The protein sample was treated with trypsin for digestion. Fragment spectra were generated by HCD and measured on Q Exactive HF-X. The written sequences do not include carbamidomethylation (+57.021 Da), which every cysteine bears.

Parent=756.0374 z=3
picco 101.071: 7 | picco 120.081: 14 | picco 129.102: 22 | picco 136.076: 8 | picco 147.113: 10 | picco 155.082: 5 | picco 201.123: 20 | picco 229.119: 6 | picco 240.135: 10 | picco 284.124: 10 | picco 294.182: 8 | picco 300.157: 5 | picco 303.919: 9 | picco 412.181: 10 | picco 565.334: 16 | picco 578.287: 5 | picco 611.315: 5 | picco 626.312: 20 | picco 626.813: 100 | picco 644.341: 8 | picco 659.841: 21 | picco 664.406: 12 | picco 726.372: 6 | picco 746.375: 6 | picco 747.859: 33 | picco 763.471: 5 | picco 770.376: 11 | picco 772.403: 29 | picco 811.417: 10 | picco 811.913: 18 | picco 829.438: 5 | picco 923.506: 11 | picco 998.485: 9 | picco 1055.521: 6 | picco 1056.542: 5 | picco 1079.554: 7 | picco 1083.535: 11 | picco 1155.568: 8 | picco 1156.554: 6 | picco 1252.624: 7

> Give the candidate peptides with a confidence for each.
- KLCELQPGEQCCVVGTLFK (very strong, 99%)

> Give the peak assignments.
y1 +K = 147.113 | y2 +F = 294.182 | y5 +GTL = 565.334 | y6 +V = 664.406 | y7 +V = 763.471 | y8 +C = 923.506 | y9 +C = 1083.535 | y13++ = 747.859 | b5 = 644.341 | b6 +Q = 772.403 | b9 +PGE = 1055.521 | y1-H2O = 129.102 | internal PGE = 284.124 | internal QPGE = 412.181 | imm(Q) = 101.071 | imm(F) = 120.081

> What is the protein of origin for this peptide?
DNA polymerase delta subunit 2 (Pold2, O35654), residues 81 to 99.

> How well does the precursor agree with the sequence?
Theoretical m/z = 756.0391, thus error = -2.3 ppm.